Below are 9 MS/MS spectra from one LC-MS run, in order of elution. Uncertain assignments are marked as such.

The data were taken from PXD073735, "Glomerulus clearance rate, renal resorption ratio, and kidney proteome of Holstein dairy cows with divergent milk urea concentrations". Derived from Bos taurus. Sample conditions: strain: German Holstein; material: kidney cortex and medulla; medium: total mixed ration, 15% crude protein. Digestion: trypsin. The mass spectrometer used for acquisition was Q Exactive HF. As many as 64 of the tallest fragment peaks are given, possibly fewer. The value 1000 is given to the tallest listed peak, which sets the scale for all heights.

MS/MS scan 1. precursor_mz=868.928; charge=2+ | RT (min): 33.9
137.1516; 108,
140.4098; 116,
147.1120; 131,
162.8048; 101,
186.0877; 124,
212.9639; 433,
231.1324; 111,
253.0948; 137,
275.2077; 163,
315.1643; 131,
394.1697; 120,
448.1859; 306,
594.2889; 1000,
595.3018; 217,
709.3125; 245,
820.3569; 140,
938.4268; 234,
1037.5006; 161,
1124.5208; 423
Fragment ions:
- y1, 147.1120
- y2, 275.2077
- y5, 594.2889
- y6, 709.3125
- y8, 938.4268
- y9, 1037.5006
- y10, 1124.5208
- b2, 186.0877
- y7-NH3, 820.3569
- GSVA internal, 315.1643
- PAC[Trioxidation]K internal, 448.1859
First choice: GQGSVALSVTQDPAC[Trioxidation]KK 0.85

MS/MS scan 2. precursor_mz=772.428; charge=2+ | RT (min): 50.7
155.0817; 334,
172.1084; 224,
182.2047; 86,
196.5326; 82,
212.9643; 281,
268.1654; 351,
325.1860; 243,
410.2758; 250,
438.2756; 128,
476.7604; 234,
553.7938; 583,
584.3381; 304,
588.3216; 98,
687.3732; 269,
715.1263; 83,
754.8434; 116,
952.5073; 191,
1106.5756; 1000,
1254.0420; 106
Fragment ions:
- y6, 584.3381
- y10, 952.5073
- y10++, 476.7604
- y12, 1106.5756
- y12++, 553.7938
- y15++, 687.3732
- b3, 268.1654
- b4, 325.1860
- PG internal, 155.0817
First choice: GIPGLPGPP[Oxidation]GTPGPSVK 0.35

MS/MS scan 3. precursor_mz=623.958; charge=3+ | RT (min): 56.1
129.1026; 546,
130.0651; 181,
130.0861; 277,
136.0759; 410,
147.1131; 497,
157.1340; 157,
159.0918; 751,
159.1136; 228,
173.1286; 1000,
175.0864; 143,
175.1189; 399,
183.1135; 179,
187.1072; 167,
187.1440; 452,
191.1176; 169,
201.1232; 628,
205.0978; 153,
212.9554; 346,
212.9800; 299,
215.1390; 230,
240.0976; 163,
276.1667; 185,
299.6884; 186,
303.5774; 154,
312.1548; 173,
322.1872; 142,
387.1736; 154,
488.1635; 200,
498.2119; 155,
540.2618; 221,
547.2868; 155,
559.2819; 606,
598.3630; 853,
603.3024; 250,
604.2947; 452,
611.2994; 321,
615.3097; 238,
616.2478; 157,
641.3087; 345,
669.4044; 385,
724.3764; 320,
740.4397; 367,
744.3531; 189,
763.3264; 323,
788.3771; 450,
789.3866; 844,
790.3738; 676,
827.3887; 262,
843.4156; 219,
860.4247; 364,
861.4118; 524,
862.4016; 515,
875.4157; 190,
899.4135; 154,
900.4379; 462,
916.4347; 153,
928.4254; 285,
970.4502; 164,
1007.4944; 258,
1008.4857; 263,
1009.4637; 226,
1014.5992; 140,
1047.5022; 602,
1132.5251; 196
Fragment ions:
- y1, 147.1131
- y5, 604.2947
- y6, 790.3738
- y7, 861.4118
- y8, 1008.4857
- b6, 763.3264
- b7, 862.4016
- b8, 1009.4637
- y1-H2O, 129.1026
- y1-NH3, 130.0861
- y6-NH3++, 387.1736
- NEDE internal, 488.1635
- W immonium, 159.0918
First choice: FKNEDEVFAWNN[Deamidated]EVK 0.50; or FKNEDEVFAWN[Deamidated]NEVK 0.45
These differ only in where the modification sits.

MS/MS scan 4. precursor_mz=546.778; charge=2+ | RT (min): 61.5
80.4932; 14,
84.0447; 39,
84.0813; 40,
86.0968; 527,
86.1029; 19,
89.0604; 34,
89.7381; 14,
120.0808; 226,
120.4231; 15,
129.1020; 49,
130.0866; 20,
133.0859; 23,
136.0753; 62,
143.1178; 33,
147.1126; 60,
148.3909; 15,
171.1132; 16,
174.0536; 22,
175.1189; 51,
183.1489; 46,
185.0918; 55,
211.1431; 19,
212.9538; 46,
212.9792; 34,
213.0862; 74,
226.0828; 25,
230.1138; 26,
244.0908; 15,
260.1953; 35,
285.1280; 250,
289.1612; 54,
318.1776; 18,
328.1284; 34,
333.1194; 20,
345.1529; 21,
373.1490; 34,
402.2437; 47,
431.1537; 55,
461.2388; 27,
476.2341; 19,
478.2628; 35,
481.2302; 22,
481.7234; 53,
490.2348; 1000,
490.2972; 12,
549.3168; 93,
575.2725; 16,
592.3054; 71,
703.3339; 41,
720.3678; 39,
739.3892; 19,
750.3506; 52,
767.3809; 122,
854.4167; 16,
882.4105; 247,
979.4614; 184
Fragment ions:
- y1, 175.1189
- y2, 289.1612
- y3, 402.2437
- y4, 549.3168
- y5, 767.3809
- y6, 882.4105
- y7, 979.4614
- y7++, 490.2348
- b2, 211.1431
- y5-NH3, 750.3506
- y7-H2O++, 481.2302
- y7-NH3++, 481.7234
- a2, 183.1489
- PD-CO internal, 185.0918
- PD internal, 213.0862
- PDW[Dioxidation] internal, 431.1537
- L/I immonium, 86.0968
- F immonium, 120.0808
First choice: IPDW[Dioxidation]FLNR 0.90

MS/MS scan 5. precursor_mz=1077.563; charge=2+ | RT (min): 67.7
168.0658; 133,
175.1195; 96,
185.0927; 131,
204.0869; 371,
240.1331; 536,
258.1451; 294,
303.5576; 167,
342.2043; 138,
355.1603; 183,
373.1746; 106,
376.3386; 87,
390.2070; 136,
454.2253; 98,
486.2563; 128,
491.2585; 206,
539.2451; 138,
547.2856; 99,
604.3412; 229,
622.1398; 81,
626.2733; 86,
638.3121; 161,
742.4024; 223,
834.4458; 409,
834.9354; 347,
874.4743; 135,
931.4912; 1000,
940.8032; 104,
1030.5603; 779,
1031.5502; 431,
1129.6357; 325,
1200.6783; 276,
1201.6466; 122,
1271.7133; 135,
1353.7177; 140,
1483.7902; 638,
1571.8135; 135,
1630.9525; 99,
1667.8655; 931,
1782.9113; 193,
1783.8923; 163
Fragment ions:
- y1, 175.1195
- y3, 390.2070
- y4, 491.2585
- y5, 604.3412
- y8, 874.4743
- y9, 931.4912
- y10, 1030.5603
- y11, 1129.6357
- y12, 1200.6783
- y13, 1271.7133
- y15, 1483.7902
- y15++, 742.4024
- y17, 1667.8655
- y17++, 834.4458
- y18, 1782.9113
- b3, 258.1451
- b5, 486.2563
- b3-H2O, 240.1331
- PS internal, 185.0927
- ILD internal, 342.2043
- PDAA internal, 355.1603
- PSPDAA internal, 539.2451
First choice: GSILDPSPDAAVVGGNVLTSQR via the M+1 peak 0.99

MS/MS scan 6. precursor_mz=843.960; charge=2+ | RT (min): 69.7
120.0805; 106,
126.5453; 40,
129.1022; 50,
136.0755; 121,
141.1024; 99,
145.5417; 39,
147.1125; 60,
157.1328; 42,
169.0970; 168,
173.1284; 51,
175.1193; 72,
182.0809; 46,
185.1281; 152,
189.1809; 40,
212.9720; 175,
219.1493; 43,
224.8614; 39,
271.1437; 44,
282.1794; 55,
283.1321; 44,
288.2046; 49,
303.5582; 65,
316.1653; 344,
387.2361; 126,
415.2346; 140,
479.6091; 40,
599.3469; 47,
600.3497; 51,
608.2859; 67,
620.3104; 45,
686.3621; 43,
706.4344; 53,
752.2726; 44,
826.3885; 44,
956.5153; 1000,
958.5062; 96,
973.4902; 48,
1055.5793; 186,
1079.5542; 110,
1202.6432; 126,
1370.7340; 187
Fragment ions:
- y1, 175.1193
- y2, 288.2046
- y8, 956.5153
- y9, 1055.5793
- y10, 1202.6432
- y12, 1370.7340
- b2, 185.1281
- b3, 316.1653
- a2, 157.1328
- PA-CO internal, 141.1024
- PA internal, 169.0970
- PAFV internal, 415.2346
- F immonium, 120.0805
First choice: IAMPAFVPTQQDVLR via the M+1 peak 0.99

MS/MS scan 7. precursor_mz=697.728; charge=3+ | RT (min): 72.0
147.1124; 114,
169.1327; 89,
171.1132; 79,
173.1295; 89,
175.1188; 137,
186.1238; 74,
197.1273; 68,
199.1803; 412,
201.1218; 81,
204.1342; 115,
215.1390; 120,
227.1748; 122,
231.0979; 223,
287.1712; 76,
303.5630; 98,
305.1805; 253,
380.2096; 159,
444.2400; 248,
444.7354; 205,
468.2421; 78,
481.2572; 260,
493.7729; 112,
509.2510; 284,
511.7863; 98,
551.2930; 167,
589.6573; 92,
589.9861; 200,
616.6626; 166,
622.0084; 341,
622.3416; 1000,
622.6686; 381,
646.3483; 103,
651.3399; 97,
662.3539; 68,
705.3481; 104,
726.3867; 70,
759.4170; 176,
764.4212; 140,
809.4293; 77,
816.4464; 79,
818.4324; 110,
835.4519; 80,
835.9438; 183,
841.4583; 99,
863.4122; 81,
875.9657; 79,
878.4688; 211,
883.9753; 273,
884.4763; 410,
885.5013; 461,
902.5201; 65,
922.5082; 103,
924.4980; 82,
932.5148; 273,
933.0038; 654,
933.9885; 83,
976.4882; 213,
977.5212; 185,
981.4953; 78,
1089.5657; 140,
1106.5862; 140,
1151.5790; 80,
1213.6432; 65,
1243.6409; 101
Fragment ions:
- y1, 175.1188
- y5, 651.3399
- y6, 764.4212
- y7, 878.4688
- y9, 1106.5862
- y10, 1243.6409
- y15++, 835.9438
- y16++, 884.4763
- y16+++, 589.9861
- y17++, 933.0038
- b2, 227.1748
- y9-NH3, 1089.5657
- y16-NH3++, 875.9657
- y17-NH3++, 924.4980
- a2, 199.1803
First choice: IIPPGSGIIHQ[Deamidated]VNLEYLAR 0.90; or IIPPGSGIIHQVN[Deamidated]LEYLAR 0.05
These differ only in where the modification sits.

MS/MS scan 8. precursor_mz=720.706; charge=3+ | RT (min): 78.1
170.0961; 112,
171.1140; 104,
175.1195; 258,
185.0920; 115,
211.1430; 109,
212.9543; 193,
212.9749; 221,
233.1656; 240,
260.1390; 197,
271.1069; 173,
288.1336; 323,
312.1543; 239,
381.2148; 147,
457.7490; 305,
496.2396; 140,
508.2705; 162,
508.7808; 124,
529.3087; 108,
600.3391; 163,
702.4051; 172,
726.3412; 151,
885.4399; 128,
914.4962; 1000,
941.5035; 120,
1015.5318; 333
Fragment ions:
- y6, 702.4051
- y8, 914.4962
- y8++, 457.7490
- y9, 1015.5318
- y9++, 508.2705
- b2, 288.1336
- a2, 260.1390
- PS internal, 185.0920
- PVD internal, 312.1543
- PSPVD internal, 496.2396
First choice: WTPSPVDFTITPDTLQNVK via the M+1 peak 0.60

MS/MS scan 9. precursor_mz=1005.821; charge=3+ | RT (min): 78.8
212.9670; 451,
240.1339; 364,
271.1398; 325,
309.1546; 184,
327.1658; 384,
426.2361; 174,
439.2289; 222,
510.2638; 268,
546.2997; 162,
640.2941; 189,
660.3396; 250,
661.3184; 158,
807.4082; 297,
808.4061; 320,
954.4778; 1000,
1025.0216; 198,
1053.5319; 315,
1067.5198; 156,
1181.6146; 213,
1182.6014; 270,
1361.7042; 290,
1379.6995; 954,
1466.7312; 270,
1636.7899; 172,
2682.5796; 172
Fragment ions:
- y5, 546.2997
- y6, 660.3396
- y7, 807.4082
- y8, 954.4778
- y9, 1053.5319
- y10, 1181.6146
- y12, 1379.6995
- y13, 1466.7312
- b3, 271.1398
- b5, 439.2289
- b6, 510.2638
- y12-H2O, 1361.7042
- APA internal, 240.1339
- PTQ-H2O internal, 309.1546
- PTQ internal, 327.1658
- PTQV internal, 426.2361
First choice: AQAPAAGPGQM[Oxidation]SFTFASPTQVFFNSANVR 0.65; or AQAPAAGP[Oxidation]GQMSFTFASPTQVFFNSANVR 0.25
These differ only in where the modification sits.